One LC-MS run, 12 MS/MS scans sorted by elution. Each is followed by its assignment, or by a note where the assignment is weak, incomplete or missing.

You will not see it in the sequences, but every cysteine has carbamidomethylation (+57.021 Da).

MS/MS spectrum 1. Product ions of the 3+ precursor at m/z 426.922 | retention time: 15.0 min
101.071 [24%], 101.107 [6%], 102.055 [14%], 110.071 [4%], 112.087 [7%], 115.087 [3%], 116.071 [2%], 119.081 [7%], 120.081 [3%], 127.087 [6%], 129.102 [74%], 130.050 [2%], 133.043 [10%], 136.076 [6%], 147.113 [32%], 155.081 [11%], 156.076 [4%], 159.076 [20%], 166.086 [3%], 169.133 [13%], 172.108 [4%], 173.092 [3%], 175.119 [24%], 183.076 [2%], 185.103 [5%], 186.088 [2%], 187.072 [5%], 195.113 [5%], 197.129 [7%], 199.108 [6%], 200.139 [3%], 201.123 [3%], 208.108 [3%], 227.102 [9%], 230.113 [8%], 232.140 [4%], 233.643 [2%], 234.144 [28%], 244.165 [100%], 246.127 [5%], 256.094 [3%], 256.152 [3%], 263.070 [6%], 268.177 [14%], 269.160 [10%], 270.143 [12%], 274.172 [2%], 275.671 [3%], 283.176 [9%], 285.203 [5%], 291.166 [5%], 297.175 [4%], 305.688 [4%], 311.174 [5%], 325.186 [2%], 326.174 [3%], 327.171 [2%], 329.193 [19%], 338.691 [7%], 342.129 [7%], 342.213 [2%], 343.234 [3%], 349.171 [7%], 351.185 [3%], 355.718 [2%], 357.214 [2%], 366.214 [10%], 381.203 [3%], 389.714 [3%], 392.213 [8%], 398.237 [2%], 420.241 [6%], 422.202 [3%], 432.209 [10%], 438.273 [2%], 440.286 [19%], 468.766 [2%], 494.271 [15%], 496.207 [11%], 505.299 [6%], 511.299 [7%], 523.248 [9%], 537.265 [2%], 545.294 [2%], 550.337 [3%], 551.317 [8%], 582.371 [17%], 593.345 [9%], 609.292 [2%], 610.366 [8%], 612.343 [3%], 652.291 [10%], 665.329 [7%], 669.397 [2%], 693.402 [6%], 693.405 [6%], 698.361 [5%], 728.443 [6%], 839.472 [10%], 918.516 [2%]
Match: KRPEVTQPVPK - 99%
Share of listed intensity explained: 48%
Protein match: Inhibin beta A chain (INHBA, A0A8C0S0W6)
Location: 70-80
Species: Canis lupus
Labelled peaks:
101.071	immonium Q
101.107	a1
102.055	immonium E
112.087	immonium R-NH3
129.102	y1-H2O
147.113	y1
244.165	y2
256.152	b4²⁺
268.177	b2-NH3
285.203	b2
297.175	b5-NH3²⁺
305.688	b5²⁺
325.186	QPV internal
326.174	PEV internal
343.234	y3
420.241	b7²⁺
440.286	y4
468.766	b8²⁺
494.271	b4-NH3
511.299	b4
551.317	y5-NH3
582.371	a5
593.345	b5-NH3
610.366	b5
669.397	y6
693.405	b6-H2O
839.472	b7
918.516	b8-H2O
Probably co-isolated: DACLTGSK (2+), giving b2 187.072, y2 234.144, y3 291.166, y4 392.213, y5 505.299, y6 665.329

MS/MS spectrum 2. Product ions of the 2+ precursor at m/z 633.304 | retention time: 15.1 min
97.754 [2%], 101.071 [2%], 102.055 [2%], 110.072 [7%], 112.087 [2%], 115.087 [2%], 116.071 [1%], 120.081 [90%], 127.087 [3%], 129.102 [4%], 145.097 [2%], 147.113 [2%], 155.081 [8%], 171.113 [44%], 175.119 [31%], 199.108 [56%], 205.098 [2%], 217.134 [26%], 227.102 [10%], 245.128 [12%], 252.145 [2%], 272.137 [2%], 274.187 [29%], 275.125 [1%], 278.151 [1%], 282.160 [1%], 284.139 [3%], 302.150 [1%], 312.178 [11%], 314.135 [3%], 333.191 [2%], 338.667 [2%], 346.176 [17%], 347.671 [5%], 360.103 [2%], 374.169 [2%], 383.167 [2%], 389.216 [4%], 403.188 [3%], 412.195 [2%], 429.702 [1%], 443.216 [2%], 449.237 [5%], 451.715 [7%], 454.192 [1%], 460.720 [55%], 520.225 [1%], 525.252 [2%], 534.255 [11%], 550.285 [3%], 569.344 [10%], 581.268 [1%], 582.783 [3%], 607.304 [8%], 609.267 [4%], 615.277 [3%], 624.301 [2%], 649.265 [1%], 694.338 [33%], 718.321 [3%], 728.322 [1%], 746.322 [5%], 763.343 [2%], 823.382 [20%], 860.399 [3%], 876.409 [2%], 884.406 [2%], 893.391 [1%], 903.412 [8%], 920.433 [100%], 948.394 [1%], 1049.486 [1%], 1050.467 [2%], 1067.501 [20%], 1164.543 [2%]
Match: TPFPESGTHHR - 99%
Share of listed intensity explained: 84%
Protein match: Plasminogen activator inhibitor 1 (SERPINE1, A0A8C0SB04)
Location: 247-257
Species: Canis lupus
Labelled peaks:
102.055	immonium E
110.072	immonium H
112.087	immonium R-NH3
120.081	immonium F
171.113	a2
175.119	y1
199.108	b2
217.134	PF-CO internal
227.102	PE internal
245.128	PF internal
275.125	HH internal
312.178	y2
314.135	PES internal
338.667	y6-H2O²⁺
346.176	b3
347.671	y6²⁺
374.169	FPE internal
383.167	SGTH internal
403.188	y7-H2O²⁺
412.195	y7²⁺
449.237	y3
451.715	y8-H2O²⁺
460.720	y8²⁺
525.252	y9-H2O²⁺
534.255	y9²⁺
550.285	y4
582.783	y10²⁺
607.304	y5
609.267	PESGTH internal
615.277	PFPESG internal
624.301	parent-H2O²⁺
694.338	y6
823.382	y7
903.412	y8-NH3
920.433	y8
1049.486	y9-H2O
1050.467	y9-NH3
1067.501	y9

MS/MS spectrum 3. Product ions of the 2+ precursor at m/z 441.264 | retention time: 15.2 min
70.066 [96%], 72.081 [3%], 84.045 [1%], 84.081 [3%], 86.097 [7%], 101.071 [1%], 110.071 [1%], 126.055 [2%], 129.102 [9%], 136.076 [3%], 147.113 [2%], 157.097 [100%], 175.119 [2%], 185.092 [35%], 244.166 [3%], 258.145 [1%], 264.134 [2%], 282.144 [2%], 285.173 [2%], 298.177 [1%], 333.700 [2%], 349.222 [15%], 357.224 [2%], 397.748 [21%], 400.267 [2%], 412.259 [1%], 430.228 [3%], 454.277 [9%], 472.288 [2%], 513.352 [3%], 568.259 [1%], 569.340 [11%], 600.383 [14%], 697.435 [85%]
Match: SPPSLRPK - 99%
Share of listed intensity explained: 92%
Protein match: Collagen alpha-2(I) chain (COL1A2, O46392)
Location: 1124-1131
Species: Canis lupus
Labelled peaks:
70.066	immonium P
84.081	immonium K-NH3
86.097	immonium L/I
129.102	y1-H2O
147.113	y1
157.097	a2
185.092	b2
244.166	y2
264.134	b3-H2O
282.144	b3
298.177	PSL internal
349.222	y6²⁺
357.224	SLR internal
397.748	y7²⁺
400.267	y3
454.277	PSLR internal
513.352	y4
600.383	y5
697.435	y6

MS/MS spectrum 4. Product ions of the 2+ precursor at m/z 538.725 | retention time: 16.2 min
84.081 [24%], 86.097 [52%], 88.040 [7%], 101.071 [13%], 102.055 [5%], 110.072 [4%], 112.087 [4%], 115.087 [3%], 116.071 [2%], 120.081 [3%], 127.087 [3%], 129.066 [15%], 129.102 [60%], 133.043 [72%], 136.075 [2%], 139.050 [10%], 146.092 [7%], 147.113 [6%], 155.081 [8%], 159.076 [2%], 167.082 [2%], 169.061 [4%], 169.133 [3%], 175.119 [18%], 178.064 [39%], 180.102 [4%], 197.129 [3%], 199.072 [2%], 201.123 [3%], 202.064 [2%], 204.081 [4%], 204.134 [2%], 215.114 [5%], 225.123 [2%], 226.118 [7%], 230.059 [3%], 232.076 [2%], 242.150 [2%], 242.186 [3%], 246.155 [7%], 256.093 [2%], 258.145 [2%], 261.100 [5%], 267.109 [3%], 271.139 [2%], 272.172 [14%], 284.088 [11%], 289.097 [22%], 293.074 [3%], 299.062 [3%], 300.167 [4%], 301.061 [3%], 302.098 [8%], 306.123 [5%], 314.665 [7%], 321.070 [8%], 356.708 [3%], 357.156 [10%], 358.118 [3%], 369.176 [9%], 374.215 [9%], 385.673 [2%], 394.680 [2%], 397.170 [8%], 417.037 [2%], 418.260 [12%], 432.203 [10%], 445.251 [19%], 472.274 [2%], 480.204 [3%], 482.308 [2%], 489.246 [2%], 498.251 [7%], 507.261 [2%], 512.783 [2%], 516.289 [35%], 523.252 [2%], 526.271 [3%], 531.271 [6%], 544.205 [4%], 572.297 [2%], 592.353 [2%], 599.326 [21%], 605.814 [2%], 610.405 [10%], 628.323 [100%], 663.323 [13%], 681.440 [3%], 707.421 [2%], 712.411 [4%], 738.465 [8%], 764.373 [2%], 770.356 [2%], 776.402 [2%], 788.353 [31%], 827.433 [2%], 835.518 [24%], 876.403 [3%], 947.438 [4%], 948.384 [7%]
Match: GACCPVCPR - 99%
Share of listed intensity explained: 36%
Protein match: Lactoperoxidase (PXDN, A0A8C0S4L1)
Location: 1464-1472
Species: Canis lupus
Labelled peaks:
101.071	a2
112.087	immonium R-NH3
129.066	b2
133.043	immonium C(cam)
175.119	y1
261.100	a3
272.172	y2
289.097	b3
314.665	y5²⁺
357.156	CPV internal
394.680	y6²⁺
432.203	y3
531.271	y4
628.323	y5
788.353	y6
948.384	y7
Probably co-isolated: EGDLM(+15.99)AAQAR (2+), giving y2 246.155, b3 302.098, y3 374.215, y4 445.251, y5 516.289, y6 663.323

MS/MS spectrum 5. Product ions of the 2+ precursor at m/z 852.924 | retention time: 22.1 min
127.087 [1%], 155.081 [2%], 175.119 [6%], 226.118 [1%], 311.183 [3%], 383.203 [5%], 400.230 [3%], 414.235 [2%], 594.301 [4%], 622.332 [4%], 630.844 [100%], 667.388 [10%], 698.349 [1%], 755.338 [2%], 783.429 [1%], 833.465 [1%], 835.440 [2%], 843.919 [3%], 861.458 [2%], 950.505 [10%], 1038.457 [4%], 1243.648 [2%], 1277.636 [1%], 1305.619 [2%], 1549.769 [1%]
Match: GSQGDPGRPGEPGLPGAR - 90%
Share of listed intensity explained: 94%
Protein match: Collagen type V alpha 2 chain (COL5A2, A0A8C0N620)
Location: 555-572
Species: Canis lupus
Labelled peaks:
127.087	PG-CO internal
155.081	PG internal
175.119	y1
226.118	PGA internal
311.183	PGR internal
383.203	y4-NH3
400.230	y4
594.301	PGRPGE internal
622.332	y13-NH3²⁺
630.844	y13²⁺
667.388	y7
755.338	b8
835.440	y9-H2O
843.919	parent-H2O²⁺
950.505	y10
1038.457	b11
1243.648	y13-NH3
1305.619	b14

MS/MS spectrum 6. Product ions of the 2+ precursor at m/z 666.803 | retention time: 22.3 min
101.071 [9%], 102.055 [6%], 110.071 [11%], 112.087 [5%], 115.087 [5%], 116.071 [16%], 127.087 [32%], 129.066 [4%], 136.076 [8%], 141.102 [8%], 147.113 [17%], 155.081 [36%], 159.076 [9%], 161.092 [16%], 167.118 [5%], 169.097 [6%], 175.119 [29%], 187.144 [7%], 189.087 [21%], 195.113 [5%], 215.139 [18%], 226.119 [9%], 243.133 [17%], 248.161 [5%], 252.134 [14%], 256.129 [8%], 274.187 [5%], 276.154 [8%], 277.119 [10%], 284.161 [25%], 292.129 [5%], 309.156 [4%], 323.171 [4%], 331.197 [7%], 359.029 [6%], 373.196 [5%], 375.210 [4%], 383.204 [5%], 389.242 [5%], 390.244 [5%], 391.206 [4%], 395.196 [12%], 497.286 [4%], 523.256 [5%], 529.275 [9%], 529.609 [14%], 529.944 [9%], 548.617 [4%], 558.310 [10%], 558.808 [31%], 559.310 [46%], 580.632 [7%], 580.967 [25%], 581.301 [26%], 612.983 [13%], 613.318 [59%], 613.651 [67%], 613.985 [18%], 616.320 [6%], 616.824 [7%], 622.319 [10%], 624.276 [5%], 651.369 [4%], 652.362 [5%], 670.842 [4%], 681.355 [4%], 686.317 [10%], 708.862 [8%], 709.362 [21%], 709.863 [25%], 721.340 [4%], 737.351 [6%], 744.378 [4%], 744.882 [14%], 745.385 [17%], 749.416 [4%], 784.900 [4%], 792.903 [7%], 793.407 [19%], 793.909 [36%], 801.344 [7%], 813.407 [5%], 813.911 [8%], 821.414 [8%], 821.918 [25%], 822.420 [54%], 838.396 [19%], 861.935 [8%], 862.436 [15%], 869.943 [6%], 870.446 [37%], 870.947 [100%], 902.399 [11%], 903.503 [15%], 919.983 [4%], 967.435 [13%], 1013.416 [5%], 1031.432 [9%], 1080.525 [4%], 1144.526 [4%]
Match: STLETDYQM(+15.99)TK - 90%
Share of listed intensity explained: 17%
Labelled peaks:
101.071	immonium Q
102.055	immonium E
136.076	immonium Y
147.113	y1
161.092	a2
189.087	b2
248.161	y2
284.161	b3-H2O
331.197	y3-CH4SO
395.196	y3
523.256	y4
622.319	y5-CH4SO
686.317	y5
737.351	y6-CH4SO
801.344	y6
838.396	y7-CH4SO
902.399	y7
967.435	y8-CH4SO
1013.416	y8-H2O
1031.432	y8
1080.525	y9-CH4SO
1144.526	y9

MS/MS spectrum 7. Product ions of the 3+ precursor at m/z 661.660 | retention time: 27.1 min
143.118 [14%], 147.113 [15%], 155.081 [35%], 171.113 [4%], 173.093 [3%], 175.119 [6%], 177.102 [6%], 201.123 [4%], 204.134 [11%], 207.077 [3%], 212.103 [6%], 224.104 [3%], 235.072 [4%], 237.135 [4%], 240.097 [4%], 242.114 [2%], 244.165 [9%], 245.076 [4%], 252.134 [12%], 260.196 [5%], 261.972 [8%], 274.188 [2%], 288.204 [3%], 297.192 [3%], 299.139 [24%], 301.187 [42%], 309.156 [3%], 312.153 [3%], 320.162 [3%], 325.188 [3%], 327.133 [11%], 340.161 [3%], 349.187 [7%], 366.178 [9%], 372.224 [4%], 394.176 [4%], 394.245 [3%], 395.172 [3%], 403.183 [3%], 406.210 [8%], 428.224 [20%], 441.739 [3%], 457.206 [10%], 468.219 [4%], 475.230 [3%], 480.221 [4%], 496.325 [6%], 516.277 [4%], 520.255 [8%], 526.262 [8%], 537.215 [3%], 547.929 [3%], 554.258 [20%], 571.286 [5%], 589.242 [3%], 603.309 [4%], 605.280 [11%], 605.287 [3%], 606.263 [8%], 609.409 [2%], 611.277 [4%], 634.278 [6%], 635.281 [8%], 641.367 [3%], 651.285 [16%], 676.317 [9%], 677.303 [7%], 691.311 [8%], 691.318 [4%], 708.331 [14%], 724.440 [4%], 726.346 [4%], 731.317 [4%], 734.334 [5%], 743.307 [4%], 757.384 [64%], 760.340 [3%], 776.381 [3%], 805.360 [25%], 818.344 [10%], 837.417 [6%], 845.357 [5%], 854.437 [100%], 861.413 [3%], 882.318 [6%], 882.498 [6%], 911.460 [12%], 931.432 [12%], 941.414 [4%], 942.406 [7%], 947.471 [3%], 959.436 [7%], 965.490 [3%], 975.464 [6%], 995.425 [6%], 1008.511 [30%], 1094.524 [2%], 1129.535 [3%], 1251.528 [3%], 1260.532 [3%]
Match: GLPGPPGNNGNPGPPGSSGAPGK - 99%
Share of listed intensity explained: 46%
Protein match: Collagen type III alpha 1 chain (COL3A1, A0A8C0MYN9)
Location: 879-901
Species: Canis lupus
Labelled peaks:
143.118	a2
147.113	y1
171.113	b2
204.134	y2
224.104	PGS-H2O internal
242.114	PGS internal
252.134	PGP internal
297.192	a4
301.187	y3
309.156	GPPG internal
325.188	b4
349.187	PGPP internal
366.178	PPGN internal
372.224	y4
406.210	PGPPG internal
457.206	PGSSGA internal
480.221	PPGNN internal
516.277	y6
520.255	PGPPGN internal
603.309	y7
757.384	y9
837.417	y10-NH3
854.437	y10
861.413	b10
911.460	y11
947.471	a11
975.464	b11
1008.511	y12
1129.535	b13

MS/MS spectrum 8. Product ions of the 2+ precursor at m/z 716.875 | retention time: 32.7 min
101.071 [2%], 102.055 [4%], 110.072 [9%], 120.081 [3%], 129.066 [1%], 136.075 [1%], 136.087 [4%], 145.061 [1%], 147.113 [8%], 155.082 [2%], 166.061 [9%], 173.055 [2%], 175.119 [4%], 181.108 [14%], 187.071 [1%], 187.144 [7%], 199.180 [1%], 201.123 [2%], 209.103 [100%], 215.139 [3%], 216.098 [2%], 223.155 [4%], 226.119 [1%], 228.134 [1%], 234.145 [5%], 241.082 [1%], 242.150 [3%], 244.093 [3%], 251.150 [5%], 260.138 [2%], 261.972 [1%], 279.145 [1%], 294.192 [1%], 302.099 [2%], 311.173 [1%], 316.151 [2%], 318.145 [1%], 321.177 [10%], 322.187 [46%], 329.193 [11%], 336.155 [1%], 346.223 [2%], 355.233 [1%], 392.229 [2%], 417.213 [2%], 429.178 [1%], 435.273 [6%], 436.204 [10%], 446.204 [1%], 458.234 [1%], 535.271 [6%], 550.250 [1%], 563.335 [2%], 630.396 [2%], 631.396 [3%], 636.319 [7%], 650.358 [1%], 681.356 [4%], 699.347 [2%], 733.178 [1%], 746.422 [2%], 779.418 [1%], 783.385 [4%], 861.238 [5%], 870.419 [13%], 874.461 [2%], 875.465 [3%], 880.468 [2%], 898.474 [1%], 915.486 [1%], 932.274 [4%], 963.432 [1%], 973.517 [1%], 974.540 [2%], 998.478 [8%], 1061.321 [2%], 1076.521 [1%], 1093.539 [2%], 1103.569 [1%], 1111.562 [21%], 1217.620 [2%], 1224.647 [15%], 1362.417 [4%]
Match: AHILQSFTVDSSK - 99%
Share of listed intensity explained: 73%
Protein match: Filamin B (FLNB, A0A8C0PEU4)
Location: 1437-1449
Species: Canis lupus
Labelled peaks:
101.071	immonium Q
110.072	immonium H
120.081	immonium F
147.113	y1
181.108	a2
201.123	TV internal
209.103	b2
216.098	QS internal
223.155	HI-CO internal
234.145	y2
242.150	LQ internal
251.150	HI internal
294.192	a3
316.151	TVD internal
318.145	SFT-H2O internal
321.177	y3
322.187	b3
336.155	SFT internal
355.233	ILQ internal
435.273	b4
436.204	y4
535.271	y5
563.335	b5
636.319	y6
650.358	b6
681.356	y12²⁺
779.418	b7-H2O
783.385	y7
870.419	y8
880.468	b8-H2O
898.474	b8
998.478	y9
1111.562	y10
1224.647	y11

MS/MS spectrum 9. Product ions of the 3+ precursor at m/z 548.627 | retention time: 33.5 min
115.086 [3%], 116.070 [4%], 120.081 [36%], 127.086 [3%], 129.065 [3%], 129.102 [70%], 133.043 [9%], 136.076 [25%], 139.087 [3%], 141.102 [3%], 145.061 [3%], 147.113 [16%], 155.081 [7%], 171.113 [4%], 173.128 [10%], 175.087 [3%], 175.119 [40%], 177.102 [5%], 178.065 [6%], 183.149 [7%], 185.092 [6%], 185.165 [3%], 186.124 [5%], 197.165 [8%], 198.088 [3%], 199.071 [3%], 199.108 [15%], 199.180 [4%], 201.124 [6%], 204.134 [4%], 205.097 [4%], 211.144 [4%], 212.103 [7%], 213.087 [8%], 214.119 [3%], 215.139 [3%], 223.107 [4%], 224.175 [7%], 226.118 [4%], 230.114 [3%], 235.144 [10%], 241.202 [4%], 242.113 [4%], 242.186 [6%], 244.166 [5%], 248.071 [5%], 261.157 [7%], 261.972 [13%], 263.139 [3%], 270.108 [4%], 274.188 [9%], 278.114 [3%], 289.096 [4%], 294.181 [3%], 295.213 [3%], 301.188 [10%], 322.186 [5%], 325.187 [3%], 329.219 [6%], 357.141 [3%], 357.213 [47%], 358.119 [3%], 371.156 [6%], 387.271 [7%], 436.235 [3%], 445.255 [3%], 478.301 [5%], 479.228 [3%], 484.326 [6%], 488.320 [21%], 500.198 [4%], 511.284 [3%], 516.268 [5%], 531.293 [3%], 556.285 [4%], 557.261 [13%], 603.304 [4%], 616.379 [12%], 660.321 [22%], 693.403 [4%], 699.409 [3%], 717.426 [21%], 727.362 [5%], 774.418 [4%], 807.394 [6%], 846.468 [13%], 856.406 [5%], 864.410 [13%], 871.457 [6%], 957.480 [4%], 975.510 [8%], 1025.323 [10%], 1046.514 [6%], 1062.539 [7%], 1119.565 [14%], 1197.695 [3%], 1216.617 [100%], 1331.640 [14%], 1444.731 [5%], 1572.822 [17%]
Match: QVLQEPDFAQSLLR - 40%
Labelled peaks:
120.081	immonium F
175.119	y1
488.320	y4
616.379	y5
957.480	b8

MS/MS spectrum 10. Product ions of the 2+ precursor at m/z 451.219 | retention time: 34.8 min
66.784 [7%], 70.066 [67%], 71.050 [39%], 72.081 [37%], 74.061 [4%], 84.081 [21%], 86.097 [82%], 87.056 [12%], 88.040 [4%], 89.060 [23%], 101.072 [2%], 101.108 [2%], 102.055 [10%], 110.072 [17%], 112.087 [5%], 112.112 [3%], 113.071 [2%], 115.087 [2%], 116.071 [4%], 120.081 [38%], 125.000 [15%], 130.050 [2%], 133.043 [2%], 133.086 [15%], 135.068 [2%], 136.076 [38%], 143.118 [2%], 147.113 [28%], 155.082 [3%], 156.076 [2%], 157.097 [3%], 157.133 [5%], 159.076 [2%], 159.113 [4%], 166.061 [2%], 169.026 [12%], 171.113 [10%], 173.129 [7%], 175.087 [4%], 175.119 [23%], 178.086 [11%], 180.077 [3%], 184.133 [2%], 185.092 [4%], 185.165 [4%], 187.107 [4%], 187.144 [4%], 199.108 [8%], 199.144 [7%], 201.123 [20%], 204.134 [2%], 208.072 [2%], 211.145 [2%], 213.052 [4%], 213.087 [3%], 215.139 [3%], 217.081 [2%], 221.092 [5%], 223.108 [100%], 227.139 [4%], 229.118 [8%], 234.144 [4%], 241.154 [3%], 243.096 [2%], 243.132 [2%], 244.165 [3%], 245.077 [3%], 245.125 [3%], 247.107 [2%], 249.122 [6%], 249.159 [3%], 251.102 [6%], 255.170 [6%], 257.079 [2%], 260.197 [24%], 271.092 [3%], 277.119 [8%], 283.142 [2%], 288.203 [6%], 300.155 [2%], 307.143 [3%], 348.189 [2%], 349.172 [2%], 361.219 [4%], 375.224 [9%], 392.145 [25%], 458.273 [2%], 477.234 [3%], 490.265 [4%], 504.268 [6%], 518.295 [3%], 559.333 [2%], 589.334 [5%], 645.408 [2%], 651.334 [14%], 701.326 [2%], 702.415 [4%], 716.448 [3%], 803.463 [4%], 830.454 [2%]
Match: SYFEDLK - 95%
Share of listed intensity explained: 43%
Protein match: Phosphopentomutase (PGM2, A0A8C0PRW0)
Location: 231-237
Species: Canis lupus
Labelled peaks:
84.081	immonium K-NH3
86.097	immonium L/I
88.040	immonium D
101.108	immonium K
102.055	immonium E
120.081	immonium F
136.076	immonium Y
147.113	y1
223.108	a2
251.102	b2
260.197	y2
375.224	y3
392.145	FED internal
504.268	y4
651.334	y5

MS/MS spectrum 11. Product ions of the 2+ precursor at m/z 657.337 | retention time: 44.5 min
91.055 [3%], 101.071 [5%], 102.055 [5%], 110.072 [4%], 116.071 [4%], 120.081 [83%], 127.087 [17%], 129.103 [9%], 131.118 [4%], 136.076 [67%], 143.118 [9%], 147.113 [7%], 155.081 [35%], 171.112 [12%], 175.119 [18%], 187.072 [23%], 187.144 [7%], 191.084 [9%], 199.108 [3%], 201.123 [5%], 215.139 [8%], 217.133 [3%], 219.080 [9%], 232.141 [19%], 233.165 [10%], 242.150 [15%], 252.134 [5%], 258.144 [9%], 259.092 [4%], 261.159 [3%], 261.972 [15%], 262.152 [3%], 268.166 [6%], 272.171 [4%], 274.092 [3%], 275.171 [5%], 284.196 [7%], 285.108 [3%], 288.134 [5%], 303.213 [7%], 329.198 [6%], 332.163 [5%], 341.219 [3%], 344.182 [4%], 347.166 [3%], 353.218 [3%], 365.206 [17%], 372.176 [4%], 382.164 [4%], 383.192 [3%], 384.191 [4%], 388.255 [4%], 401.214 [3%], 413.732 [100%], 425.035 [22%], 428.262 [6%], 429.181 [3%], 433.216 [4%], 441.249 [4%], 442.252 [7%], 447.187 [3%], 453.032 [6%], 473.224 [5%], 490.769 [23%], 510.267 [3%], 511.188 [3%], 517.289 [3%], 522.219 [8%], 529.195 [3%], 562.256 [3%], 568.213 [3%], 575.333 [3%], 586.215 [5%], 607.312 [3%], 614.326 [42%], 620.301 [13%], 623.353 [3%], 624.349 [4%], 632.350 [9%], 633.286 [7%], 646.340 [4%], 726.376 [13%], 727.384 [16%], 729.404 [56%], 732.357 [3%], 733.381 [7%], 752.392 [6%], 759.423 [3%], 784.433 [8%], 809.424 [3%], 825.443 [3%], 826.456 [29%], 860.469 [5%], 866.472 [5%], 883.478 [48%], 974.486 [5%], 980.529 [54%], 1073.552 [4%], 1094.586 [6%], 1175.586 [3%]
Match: EGFPGPPGFVGPR - 99%
Share of listed intensity explained: 48%
Labelled peaks:
102.055	a1
120.081	immonium F
127.087	PG-CO internal
155.081	PG internal
175.119	y1
187.072	b2
252.134	PGP internal
272.171	y2
365.206	y7²⁺
413.732	y8²⁺
428.262	y4
490.769	y10²⁺
575.333	y5
632.350	y6
729.404	y7
809.424	y8-NH3
826.456	y8
883.478	y9
980.529	y10
Probably co-isolated: M(+15.99)ALDIEIATYR (2+), giving b2 219.080, b3 332.163, b4 447.187, y4 510.267, y5 623.353, y6 752.392, b9 974.486

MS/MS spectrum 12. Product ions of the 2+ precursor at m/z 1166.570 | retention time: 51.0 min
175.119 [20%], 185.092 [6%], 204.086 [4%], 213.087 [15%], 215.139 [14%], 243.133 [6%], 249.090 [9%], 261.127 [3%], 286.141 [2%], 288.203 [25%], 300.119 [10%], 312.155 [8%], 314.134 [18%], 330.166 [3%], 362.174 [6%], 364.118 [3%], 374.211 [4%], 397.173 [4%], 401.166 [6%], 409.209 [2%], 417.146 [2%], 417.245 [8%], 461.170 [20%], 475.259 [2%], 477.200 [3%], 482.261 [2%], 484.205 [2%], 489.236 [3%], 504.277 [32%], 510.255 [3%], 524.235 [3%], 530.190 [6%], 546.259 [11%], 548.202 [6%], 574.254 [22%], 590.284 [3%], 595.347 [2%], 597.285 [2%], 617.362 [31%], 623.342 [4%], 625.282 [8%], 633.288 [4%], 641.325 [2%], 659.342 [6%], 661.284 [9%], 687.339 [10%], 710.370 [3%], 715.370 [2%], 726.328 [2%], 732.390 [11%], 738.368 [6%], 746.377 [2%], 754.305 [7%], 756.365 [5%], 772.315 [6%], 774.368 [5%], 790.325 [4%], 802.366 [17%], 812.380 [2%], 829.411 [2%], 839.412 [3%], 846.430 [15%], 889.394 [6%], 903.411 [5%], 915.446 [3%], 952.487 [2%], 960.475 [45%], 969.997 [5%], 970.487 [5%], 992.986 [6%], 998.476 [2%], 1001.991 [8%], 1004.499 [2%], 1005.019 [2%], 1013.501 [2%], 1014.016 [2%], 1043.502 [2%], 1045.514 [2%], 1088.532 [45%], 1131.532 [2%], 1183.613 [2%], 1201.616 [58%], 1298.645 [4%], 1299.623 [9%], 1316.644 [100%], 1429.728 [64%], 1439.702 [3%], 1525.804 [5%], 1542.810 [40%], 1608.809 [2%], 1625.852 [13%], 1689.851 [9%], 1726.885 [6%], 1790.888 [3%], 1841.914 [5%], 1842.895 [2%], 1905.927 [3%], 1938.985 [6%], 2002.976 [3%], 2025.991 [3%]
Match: EISPDTM(+15.99)LLDLQNNDISELR - 99%
Share of listed intensity explained: 83%
Protein match: Biglycan (BGN, O02678)
Location: 88-107
Species: Canis lupus
Labelled peaks:
175.119	y1
185.092	SP internal
213.087	PD internal
215.139	a2
243.133	b2
249.090	TM(+15.99) internal
261.127	M(+15.99)L internal
288.203	y2
300.119	SPD internal
312.155	b3-H2O
314.134	PDT internal
330.166	b3
362.174	TM(+15.99)L internal
364.118	DTM(+15.99) internal
374.211	M(+15.99)LL internal
401.166	SPDT internal
409.209	b4-H2O
417.245	y3
461.170	PDTM(+15.99) internal
475.259	TM(+15.99)LL internal
477.200	DTM(+15.99)L internal
489.236	M(+15.99)LLD internal
504.277	y4
524.235	b5-H2O
574.254	PDTM(+15.99)L internal
617.362	y5
625.282	b6-H2O
687.339	PDTM(+15.99)LL internal
715.370	y12²⁺
726.328	b7-CH4SO
732.390	y6
772.315	b7-H2O
790.325	b7
829.411	y7-NH3
839.412	b8-CH4SO
846.430	y7
903.411	b8
960.475	y8
969.997	y17-CH4SO²⁺
992.986	y17-H2O²⁺
1001.991	y17²⁺
1013.501	y18-CH4SO²⁺
1045.514	y18²⁺
1088.532	y9
1131.532	b10
1183.613	y10-H2O
1201.616	y10
1298.645	y11-H2O
1299.623	y11-NH3
1316.644	y11
1429.728	y12
1542.810	y13
1625.852	y14-CH4SO
1689.851	y14
1726.885	y15-CH4SO
1790.888	y15
1841.914	y16-CH4SO
1905.927	y16
1938.985	y17-CH4SO
2002.976	y17

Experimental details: This sample is of Canis lupus familiaris origin. The sample: strain: adipose-derived mesenchymal stem cells; material: secretome (conditioned culture medium); health: healthy donor; medium: serum-free DMEM low glucose, 48 h; extract: TCA/deoxycholate protein precipitation, trypsin digest. Peptides were generated by digestion with trypsin. MS instrument: Q Exactive Plus.